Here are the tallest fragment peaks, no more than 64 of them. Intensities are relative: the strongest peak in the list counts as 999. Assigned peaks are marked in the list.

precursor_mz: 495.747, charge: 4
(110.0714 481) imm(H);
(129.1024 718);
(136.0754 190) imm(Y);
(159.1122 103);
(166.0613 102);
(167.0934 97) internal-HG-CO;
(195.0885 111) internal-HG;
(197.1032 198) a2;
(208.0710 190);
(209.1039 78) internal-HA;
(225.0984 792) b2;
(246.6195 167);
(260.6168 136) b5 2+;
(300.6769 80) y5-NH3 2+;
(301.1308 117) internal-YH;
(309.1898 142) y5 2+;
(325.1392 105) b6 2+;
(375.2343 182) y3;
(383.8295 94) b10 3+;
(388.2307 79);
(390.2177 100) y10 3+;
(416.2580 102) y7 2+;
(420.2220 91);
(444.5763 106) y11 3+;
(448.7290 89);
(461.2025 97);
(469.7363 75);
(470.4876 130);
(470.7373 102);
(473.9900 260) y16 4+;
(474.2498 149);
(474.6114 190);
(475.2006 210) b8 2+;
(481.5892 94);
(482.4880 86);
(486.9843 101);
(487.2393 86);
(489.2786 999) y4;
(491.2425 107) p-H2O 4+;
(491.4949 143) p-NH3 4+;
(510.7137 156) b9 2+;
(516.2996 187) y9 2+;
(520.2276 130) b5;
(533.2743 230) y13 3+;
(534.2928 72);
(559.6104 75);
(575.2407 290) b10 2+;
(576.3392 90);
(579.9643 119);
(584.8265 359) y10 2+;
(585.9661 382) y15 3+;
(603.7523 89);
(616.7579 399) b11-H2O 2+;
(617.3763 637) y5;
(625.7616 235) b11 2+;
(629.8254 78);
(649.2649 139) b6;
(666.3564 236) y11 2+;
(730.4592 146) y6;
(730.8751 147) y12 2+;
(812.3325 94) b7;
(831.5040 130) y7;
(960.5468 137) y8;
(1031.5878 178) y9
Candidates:
- SHGTHEYHAETIKNVRT (0.99)
PTMs: none | Formula: C84H130N28O28 | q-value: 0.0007 | From protein: Pyruvate kinase PKM (PKM, P14618) | Protein positions: 77-93 | Species: Homo sapiens | Measured neutral mass: 1978.959 Da | Order not fixed by the main ion series: G3-T4, V15-T17

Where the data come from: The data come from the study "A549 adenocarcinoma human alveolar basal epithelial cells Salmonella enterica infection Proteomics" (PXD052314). Organisms in this study: Escherichia coli and Homo sapiens. Conditions of this sample: strain: A549; material: cells. The peptides went into the measurement without being digested by a protease. Fragmentation was carried out by HCD, with Orbitrap Exploris 480 as the instrument.